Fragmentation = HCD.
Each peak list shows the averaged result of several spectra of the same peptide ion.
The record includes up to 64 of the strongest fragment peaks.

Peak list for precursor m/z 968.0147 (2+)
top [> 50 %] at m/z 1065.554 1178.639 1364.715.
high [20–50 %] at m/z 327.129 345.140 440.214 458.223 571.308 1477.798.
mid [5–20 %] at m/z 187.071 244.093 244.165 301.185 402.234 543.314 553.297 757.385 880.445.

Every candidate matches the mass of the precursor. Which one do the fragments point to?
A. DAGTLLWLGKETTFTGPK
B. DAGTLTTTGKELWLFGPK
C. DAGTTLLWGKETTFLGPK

The answer is A.

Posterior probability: 99%
Annotated peaks:
b2	187.071
b3	244.093
y2	244.165
y3	301.185
b4-H2O	327.129
b4	345.140
y4	402.234
b5-H2O	440.214
b5	458.223
a6	543.314
b6-H2O	553.297
b6	571.308
b7	757.385
y8	880.445
y10	1065.554
y11	1178.639
y12	1364.715
y13	1477.798